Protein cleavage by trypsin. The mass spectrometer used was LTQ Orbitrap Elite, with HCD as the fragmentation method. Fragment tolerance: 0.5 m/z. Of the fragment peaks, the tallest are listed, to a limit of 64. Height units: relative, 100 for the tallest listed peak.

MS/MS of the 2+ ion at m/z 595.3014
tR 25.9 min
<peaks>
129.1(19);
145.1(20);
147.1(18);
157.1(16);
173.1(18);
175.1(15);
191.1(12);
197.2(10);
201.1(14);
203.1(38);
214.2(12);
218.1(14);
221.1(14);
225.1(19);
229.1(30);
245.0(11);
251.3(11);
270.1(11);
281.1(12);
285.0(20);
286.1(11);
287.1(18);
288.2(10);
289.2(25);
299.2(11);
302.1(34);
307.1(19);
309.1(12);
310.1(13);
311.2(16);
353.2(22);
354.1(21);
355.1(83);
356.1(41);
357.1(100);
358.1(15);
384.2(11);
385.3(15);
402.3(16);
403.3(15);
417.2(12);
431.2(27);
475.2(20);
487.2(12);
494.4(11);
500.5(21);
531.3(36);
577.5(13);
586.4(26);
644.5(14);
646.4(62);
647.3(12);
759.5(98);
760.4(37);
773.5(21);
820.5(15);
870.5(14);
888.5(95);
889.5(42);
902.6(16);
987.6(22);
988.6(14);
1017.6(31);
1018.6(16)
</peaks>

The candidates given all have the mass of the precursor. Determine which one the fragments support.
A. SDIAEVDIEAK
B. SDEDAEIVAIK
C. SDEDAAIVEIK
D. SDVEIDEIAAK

D

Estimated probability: 99%
Annotation: 147.1 y(1), 175.1 a(2), 201.1 y(2)-NH3, 203.1 b(2), 218.1 y(2), 289.2 y(3), 302.1 b(3), 385.3 y(4)-NH3, 402.3 y(4), 431.2 b(4), 494.4 y(9)^2, 531.3 y(5), 586.4 p-H2O^2, 646.4 y(6), 647.3 y(6) 13C, 759.5 y(7), 760.4 y(7) 13C, 870.5 y(8)-H2O, 888.5 y(8), 889.5 y(8) 13C, 987.6 y(9), 988.6 y(9) 13C